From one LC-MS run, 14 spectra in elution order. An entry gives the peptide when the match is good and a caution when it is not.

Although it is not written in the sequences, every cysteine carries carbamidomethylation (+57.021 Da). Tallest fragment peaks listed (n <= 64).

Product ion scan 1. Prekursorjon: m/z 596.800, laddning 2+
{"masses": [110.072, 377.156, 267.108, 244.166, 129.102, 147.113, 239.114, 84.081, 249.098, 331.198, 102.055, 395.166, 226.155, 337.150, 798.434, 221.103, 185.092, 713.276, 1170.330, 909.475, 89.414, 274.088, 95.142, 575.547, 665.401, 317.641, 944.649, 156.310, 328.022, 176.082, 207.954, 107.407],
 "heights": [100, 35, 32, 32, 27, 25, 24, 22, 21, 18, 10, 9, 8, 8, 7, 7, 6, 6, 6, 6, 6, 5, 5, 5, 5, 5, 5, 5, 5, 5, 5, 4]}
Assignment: HEQPQIESPK
Assignment confidence: 0.90
Monoisotopic mass: 1191.5884 Da; Explained intensity: 82%; Cleavages seen: 5 of 9; Order taken from the database: H1-E2, P4-E7
Annotation: imm(K-NH3) at 84.08, imm(E) at 102.06, imm(H) at 110.07, y1-H2O at 129.10, y1 at 147.11, SP internal at 185.09, y2-H2O at 226.16, a2 at 239.11, y2 at 244.17, b2-H2O at 249.10, b2 at 267.11, y3 at 331.20, b3-H2O at 377.16, b3 at 395.17, y7 at 798.43, y8-NH3 at 909.48

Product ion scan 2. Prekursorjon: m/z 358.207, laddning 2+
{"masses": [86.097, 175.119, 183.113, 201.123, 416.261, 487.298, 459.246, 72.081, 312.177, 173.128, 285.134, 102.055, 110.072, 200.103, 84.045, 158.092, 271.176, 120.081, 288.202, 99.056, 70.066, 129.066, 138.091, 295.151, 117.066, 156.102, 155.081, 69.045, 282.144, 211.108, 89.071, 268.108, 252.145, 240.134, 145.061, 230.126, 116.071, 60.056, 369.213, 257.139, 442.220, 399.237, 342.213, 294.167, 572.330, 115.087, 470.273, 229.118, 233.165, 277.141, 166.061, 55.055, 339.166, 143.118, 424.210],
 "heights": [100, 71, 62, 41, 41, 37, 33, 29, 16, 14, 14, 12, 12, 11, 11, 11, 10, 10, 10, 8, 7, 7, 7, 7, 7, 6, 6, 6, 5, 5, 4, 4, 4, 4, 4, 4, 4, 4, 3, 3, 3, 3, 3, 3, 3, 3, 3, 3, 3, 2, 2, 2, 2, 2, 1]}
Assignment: EVAGAIR
Assignment confidence: 0.75
Annotation: imm(V) at 72.08, imm(E-H2O) at 84.05, imm(L/I) at 86.10, a1 at 102.06, AG internal at 129.07, y1-NH3 at 158.09, y1 at 175.12, AGA internal at 200.10, a2 at 201.12, b2-H2O at 211.11, b2 at 229.12, y2-NH3 at 271.18, b3-H2O at 282.14, y2 at 288.20, b4-H2O at 339.17, y3-NH3 at 342.21, y4-NH3 at 399.24, y4 at 416.26, y5-NH3 at 470.27, y5 at 487.30

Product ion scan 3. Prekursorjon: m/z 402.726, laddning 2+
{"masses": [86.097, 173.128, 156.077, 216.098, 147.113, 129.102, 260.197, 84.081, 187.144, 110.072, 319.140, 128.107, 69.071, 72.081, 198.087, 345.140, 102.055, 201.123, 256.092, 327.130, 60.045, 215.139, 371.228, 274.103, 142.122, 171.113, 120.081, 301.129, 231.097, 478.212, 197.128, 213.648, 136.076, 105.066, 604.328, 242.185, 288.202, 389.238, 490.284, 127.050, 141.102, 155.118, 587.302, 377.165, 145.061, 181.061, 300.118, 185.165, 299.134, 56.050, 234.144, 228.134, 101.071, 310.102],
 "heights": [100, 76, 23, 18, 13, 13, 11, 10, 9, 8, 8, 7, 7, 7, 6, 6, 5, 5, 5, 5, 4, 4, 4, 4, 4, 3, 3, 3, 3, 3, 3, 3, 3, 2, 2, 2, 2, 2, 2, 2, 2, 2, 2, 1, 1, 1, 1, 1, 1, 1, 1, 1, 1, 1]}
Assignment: SINTELK
Assignment confidence: 0.80
Annotation: a1 at 60.05, imm(K-NH3) at 84.08, imm(L/I) at 86.10, imm(E) at 102.06, y1-H2O at 129.10, y1 at 147.11, a2 at 173.13, NT-H2O internal at 198.09, b2 at 201.12, NT internal at 216.10, IN internal at 228.13, TE internal at 231.10, y2-H2O at 242.19, y2 at 260.20, NTE-H2O internal at 327.13, NTE internal at 345.14, y3-H2O at 371.23, y3 at 389.24, y4 at 490.28, y5-NH3 at 587.30, y5 at 604.33

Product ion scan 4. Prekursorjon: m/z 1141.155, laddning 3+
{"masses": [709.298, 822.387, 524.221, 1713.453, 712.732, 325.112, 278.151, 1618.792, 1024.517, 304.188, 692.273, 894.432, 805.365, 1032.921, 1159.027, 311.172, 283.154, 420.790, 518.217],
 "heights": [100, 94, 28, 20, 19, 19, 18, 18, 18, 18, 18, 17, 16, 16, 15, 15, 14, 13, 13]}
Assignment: unknown

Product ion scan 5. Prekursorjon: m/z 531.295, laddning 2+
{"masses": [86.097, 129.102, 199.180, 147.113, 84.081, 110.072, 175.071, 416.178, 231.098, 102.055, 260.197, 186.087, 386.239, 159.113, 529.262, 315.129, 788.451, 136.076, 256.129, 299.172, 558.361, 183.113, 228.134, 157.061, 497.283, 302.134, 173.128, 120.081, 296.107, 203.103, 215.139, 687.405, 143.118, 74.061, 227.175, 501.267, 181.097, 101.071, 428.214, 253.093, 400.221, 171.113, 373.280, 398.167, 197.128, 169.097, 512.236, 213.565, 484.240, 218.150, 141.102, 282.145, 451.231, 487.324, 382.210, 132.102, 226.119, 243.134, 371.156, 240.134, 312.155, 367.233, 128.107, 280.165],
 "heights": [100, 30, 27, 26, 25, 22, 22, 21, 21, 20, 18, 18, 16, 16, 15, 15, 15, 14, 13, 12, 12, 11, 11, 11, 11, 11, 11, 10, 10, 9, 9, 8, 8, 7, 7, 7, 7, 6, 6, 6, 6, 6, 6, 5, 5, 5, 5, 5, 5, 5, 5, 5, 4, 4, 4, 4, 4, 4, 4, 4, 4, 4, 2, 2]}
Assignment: EGQTVISSIK
Assignment confidence: 0.40
Annotation: imm(T) at 74.06, imm(K-NH3) at 84.08, imm(L/I) at 86.10, imm(Q) at 101.07, a1 at 102.06, y1-H2O at 129.10, y1 at 147.11, y2 at 260.20, b3 at 315.13, b4-H2O at 398.17, b4 at 416.18

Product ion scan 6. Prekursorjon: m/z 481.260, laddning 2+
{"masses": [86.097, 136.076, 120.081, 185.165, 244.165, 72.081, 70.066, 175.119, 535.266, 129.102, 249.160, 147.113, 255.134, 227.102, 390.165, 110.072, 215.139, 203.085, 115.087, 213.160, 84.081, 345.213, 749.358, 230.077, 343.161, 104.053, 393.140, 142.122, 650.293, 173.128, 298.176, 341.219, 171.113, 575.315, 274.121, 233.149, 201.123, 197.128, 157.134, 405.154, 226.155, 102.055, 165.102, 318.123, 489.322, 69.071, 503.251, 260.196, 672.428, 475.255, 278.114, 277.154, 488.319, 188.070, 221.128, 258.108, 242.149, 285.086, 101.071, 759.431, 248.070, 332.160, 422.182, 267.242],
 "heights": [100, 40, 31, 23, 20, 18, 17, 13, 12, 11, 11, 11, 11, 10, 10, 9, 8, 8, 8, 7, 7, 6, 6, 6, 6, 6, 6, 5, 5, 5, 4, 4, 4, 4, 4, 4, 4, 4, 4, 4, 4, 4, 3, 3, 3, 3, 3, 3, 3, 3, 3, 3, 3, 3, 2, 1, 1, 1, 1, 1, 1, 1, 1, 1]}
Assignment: IVVDLSCR
Assignment confidence: 0.80
Annotation: imm(V) at 72.08, imm(L/I) at 86.10, y1 at 175.12, a2 at 185.17, b2 at 213.16, y2-NH3 at 318.12, y3-NH3 at 405.15, y3 at 422.18, y4 at 535.27, y5 at 650.29, y6 at 749.36

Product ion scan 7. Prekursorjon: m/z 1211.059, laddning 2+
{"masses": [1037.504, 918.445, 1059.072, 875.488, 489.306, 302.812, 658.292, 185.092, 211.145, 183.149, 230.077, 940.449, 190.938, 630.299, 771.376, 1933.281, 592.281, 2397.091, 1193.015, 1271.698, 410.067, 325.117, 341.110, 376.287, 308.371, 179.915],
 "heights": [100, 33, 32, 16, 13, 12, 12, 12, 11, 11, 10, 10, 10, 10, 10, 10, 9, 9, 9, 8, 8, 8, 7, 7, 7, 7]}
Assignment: none found

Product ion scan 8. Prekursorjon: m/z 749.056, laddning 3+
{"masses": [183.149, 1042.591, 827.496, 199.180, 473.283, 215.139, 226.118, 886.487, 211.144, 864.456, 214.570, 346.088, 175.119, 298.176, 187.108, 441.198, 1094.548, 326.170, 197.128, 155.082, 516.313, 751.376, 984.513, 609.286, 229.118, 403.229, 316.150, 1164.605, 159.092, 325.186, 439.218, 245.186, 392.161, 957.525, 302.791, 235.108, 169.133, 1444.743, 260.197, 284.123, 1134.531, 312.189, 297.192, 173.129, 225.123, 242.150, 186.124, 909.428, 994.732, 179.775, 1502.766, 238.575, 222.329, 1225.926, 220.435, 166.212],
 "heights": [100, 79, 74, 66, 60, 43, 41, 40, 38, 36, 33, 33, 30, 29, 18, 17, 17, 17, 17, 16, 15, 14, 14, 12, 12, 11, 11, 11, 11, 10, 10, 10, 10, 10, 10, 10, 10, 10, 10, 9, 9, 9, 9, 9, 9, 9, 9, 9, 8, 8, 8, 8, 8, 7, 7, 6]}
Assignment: unassigned

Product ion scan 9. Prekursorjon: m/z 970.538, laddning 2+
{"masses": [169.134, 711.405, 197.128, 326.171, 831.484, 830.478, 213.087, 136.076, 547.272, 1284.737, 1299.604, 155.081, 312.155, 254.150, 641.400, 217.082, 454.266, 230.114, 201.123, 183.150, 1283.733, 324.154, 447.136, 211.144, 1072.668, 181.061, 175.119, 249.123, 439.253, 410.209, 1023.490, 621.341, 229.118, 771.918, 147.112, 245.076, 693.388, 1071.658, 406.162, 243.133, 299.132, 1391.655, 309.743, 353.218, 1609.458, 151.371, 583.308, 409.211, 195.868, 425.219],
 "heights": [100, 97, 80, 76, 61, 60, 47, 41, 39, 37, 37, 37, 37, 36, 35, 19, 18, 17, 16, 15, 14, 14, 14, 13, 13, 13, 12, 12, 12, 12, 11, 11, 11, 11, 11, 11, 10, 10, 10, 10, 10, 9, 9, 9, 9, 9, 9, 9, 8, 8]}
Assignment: unassigned

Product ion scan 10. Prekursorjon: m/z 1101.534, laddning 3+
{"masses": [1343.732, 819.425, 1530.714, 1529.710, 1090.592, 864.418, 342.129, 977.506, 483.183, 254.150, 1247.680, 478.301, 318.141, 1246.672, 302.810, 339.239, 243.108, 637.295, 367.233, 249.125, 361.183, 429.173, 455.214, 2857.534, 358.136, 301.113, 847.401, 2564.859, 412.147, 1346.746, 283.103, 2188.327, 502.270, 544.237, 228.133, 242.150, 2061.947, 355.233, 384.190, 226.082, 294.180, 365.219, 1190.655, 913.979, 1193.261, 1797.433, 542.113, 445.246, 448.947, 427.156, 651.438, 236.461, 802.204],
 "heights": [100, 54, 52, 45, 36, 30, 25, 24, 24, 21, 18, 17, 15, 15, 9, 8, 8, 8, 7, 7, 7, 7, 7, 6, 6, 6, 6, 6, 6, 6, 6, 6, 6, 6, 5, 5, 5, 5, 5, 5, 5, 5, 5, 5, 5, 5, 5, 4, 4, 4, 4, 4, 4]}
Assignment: unknown

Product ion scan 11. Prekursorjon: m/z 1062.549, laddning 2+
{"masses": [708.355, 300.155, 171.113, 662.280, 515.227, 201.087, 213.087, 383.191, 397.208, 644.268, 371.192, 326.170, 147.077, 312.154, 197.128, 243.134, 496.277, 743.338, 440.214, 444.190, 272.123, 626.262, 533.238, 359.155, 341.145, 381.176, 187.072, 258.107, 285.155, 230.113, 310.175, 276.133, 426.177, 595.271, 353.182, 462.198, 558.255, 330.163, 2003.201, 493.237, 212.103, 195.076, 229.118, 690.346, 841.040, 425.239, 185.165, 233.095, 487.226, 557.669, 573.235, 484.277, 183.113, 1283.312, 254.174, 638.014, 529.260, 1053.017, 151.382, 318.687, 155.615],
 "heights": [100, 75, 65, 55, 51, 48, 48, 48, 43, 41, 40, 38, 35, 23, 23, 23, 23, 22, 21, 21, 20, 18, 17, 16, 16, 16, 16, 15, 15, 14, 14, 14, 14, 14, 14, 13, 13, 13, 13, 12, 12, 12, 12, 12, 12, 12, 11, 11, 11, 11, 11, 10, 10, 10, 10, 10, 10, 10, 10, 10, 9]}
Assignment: not identified

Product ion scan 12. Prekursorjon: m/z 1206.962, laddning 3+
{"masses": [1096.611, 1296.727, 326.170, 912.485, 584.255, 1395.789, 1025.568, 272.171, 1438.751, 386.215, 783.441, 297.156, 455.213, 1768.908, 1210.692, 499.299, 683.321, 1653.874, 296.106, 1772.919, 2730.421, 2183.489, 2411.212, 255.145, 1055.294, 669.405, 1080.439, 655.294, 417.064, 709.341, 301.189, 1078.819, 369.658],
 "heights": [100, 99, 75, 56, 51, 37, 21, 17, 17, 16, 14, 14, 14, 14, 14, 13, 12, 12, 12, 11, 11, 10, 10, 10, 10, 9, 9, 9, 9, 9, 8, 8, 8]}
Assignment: none found

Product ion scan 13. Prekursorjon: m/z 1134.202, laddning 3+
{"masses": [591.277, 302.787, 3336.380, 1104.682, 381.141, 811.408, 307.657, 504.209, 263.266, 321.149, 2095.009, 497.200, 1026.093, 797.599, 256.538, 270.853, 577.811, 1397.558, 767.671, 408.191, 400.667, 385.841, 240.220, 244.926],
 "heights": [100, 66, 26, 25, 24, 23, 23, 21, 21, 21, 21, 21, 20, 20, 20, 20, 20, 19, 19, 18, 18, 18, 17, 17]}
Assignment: no reliable match

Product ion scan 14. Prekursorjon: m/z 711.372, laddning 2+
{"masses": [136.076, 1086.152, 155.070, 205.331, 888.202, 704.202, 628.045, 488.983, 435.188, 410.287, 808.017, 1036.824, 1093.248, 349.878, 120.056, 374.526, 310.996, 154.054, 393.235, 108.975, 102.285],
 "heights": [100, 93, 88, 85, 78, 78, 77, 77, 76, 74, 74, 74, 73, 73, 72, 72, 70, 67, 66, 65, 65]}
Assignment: no reliable match

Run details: The specimen is from Saccharomyces cerevisiae. For digestion, trypsin was used. Spectrometer: Q Exactive HF.